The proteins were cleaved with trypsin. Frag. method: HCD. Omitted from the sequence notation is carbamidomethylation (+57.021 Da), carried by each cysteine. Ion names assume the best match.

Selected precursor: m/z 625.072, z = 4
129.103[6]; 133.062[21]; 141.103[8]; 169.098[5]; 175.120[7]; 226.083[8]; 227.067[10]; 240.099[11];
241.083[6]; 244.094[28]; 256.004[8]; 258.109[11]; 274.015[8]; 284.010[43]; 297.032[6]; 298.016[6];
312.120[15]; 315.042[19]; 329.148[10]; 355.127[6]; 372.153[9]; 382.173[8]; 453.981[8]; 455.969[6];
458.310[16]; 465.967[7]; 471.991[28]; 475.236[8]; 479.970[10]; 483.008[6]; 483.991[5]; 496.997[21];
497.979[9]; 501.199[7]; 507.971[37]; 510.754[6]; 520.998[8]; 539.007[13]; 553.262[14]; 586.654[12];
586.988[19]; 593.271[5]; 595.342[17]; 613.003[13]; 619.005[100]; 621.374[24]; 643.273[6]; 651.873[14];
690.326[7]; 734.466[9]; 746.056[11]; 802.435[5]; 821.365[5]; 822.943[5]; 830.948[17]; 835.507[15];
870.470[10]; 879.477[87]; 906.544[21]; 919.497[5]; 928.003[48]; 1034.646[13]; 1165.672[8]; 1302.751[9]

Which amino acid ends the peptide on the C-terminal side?
Arginine, symbol R.

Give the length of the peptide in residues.
The peptide is 23 residues long.

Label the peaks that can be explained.
175.120  y1+ +R
458.310  y4+ +GIL
621.374  y5+ +Y
734.466  y6+ +I
835.507  y7+ +T
906.544  y8+ +A
1034.646  y9+ +K
1165.672  y10+ +M
1302.751  y11+ +H
651.873  y11++
802.435  y14++ +SVD
830.948  y15++ +G
879.477  y16++ +P
586.654  y16+++
928.003  y17++ +P
619.005  y17+++
244.094  b2+ +DQ
372.153  b3+ +Q
501.199  b4+ +E
643.273  b6+ +AA
870.470  y16-H2O++
919.497  y17-NH3++
226.083  b2-H2O+
227.067  b2-NH3+
355.127  b3-NH3+
141.103  internal AP-CO
169.098  internal AP
240.099  internal QE-H2O
258.109  internal QE
329.148  internal QEA
553.262  internal PPGSVD
593.271  internal PGSVDH
586.988  y16+++ isotope

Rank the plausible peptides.
DQQEAAPPGSVDHMKATIYGILR (confidence 0.99)

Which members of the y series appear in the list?
y1, y4, y5, y6, y7, y8, y9, y10, y11, y14, y15, y16 and y17.

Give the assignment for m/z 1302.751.
m/z 1302.751 represents y11+, namely the last 11 residues (HMKATIYGILR), charge 1+.